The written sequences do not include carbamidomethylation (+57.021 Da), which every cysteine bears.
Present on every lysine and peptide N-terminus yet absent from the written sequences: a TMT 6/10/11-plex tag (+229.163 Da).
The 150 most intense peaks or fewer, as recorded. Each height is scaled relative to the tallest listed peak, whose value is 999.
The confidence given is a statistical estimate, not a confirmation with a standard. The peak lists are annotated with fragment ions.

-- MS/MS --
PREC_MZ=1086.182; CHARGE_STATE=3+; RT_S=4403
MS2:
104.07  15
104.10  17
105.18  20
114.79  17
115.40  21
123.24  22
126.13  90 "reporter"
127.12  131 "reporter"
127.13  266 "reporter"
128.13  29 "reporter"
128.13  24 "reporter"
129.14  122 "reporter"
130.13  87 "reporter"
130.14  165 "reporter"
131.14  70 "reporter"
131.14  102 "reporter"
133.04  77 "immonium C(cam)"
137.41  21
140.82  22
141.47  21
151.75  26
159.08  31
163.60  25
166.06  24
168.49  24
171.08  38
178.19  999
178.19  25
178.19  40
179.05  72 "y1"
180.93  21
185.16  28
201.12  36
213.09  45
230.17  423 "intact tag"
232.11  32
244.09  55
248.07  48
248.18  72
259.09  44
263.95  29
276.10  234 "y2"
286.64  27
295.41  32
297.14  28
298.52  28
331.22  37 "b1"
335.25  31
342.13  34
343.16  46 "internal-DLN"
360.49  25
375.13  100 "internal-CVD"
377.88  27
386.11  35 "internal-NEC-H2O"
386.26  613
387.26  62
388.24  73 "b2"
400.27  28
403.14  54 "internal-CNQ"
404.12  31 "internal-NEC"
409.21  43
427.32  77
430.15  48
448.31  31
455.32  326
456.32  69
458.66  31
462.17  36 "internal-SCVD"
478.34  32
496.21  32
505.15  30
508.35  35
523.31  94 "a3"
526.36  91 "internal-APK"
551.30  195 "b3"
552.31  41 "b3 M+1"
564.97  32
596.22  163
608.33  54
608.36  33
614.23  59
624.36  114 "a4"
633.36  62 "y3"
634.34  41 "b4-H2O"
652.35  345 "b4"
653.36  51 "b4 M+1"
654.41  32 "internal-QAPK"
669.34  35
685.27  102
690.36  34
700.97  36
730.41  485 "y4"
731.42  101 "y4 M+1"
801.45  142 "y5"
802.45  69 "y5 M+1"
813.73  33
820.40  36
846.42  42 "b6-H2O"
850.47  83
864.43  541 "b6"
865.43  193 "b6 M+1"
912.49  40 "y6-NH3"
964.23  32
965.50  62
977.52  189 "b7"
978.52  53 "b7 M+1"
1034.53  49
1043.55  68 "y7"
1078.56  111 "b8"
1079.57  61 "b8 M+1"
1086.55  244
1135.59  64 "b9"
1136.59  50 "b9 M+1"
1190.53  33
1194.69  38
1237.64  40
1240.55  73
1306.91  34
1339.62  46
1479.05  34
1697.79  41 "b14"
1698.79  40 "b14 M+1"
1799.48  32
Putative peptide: TGYTPDITGTSCVDLNECNQAPKPC
Conf.: firm
Mods: only the fixed ones
Bonds covered: 15 of 24
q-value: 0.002
Neutral mass: 3255.524 Da
Specificity: one end was not made by the enzyme
Stretches of unproven order: P5-D6, T10-D14, L15-C18, N19-Q20

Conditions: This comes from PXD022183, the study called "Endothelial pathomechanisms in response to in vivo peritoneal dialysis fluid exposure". Species sampled: Homo sapiens. Peptides were produced with trypsin as the protease. The instrument was Q Exactive, and the fragmentation method was HCD.